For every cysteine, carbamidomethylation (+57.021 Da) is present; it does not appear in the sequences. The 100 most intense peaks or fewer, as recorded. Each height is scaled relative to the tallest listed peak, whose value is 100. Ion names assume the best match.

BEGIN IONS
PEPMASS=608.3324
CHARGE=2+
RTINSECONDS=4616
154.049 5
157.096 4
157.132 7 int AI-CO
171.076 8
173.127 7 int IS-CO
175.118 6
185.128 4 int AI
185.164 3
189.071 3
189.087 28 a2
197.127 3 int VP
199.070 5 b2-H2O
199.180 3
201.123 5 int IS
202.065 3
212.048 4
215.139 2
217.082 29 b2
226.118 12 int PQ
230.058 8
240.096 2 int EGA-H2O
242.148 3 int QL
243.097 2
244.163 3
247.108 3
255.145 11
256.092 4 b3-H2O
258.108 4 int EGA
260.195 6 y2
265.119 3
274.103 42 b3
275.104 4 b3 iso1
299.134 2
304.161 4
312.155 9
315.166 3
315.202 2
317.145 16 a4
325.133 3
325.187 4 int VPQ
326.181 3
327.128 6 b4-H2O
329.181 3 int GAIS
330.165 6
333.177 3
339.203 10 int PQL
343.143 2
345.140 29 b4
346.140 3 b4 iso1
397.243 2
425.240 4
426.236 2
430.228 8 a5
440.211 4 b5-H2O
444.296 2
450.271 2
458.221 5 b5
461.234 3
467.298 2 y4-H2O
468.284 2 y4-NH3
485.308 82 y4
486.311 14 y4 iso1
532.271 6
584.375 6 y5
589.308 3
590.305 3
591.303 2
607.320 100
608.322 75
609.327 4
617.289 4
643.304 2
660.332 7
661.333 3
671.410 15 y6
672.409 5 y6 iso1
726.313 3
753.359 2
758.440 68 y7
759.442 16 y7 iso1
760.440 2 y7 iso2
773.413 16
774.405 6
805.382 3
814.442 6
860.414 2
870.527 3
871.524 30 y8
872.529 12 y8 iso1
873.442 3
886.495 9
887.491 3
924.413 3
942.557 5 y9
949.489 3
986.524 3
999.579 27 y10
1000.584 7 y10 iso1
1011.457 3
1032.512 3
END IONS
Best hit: SEGAISSVPQLK - 99%
Modifications: none | Calculated monoisotopic mass: 1214.6507 Da | Explained intensity: 57% | Cleavages seen: 8 of 11 | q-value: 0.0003 | Source protein: FAD dependent oxidoreductase domain-containing protein (aq_707, O66924) | Residues: 270-281 | Protein's organism: Aquifex aeolicus | Measured neutral mass: 1214.650 Da | Cleavage: one end was not made by the enzyme

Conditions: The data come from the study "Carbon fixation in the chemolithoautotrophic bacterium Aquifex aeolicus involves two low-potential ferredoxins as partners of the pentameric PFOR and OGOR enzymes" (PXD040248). Species sampled: Aquifex aeolicus. Experimental condition: strain: VF5; material: cells; medium: SME mineral medium with thiosulfate under H2/CO2; time: late exponential phase; extract: total protein extract (5% SDS), S-Trap digestion. Digestion enzyme: trypsin. Spectra were recorded on Q Exactive using HCD fragmentation.